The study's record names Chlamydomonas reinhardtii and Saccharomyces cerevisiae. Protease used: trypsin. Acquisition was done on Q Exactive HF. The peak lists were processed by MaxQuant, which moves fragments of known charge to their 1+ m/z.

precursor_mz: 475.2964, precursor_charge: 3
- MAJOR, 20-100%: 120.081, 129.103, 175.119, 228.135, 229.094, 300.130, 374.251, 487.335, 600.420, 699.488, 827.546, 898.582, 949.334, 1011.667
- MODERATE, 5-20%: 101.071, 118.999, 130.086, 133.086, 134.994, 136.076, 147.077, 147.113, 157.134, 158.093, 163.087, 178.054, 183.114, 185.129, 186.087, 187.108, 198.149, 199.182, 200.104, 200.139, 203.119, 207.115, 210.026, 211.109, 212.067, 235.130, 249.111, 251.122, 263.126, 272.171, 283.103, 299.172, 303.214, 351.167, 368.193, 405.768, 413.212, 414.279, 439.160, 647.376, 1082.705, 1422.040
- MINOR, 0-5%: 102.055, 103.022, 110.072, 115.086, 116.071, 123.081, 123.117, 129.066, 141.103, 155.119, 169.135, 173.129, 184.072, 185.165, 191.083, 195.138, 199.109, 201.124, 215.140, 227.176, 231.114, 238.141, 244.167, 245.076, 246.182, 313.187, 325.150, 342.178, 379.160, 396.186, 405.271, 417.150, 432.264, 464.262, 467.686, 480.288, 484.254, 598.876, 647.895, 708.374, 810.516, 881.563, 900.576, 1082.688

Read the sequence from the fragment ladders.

A precursor at m/z 475.2964 with charge 3+ means a neutral mass of 1422.867 Da.

With water plus a proton (19.018) as the starting point, the y ladder from the C-terminus reads:
y1 175.119: +156.101 = R
y2 303.214: +128.095 = K
y3 374.251: +71.037 = A
y4 487.335: +113.084 = L/I
y5 600.420: +113.085 = L/I
y6 699.488: +99.068 = V
y7 827.546: +128.058 = Q
y8 898.582: +71.036 = A
y9 1011.667: +113.085 = L/I
y10 1082.705: +71.038 = A
From the last y ion up to MH+: 341.17 = residues left unassigned

Start at 1.007 (a proton) and follow the b series from the N-terminus:
b2 228.135: +227.128 = tentatively A + R, or L/I + N, or Q + V, order unknown
b3 342.178: +114.043 = N
b4 413.212: +71.034 = A

Reading, N- to C-terminus: [227.128 Da]NALAQVLLAKR (unresolved stretches are given as masses). I and L are not distinguished.

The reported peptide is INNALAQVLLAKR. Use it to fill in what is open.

227.128 = IN (calculated 227.127)
Peptide mass: 1422.867 Da (calculated).

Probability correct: 99%
Ion assignments:
| m/z | ion |
|---|---|
| 898.582 | y8 |
| 600.420 | y5 |
| 699.488 | y6 |
| 827.546 | y7 |
| 487.335 | y4 |
| 1011.667 | y9 |
| 175.119 | y1 |
| 300.130 | int. NNA |
| 374.251 | y3 |
| 229.094 | int. NN |
| 228.135 | b2 |
| 299.172 | int. NAL |
| 158.093 | y1-NH3 |
| 186.087 | int. NA |
| 101.071 | imm(Q) |
| 211.109 | b2-NH3 |
| 200.139 | a2 |
| 157.134 | int. AL-CO |
| 185.129 | int. AL |
| 200.104 | int. AQ |
| 413.212 | b4 |
| 199.182 | int. LL-CO |
| 303.214 | y2 |
| 1082.705 | y10 |
| 405.768 | y7-NH3++ |
| 414.279 | y7++ |
| 598.876 | y11++ |
| 342.178 | b3 |
| 396.186 | b4-NH3 |
| 313.187 | int. LAQ |
| 810.516 | y7-NH3 |
| 881.563 | y8-NH3 |
| 325.150 | b3-NH3 |
| 227.176 | int. LL |
| 708.374 | b7-NH3 |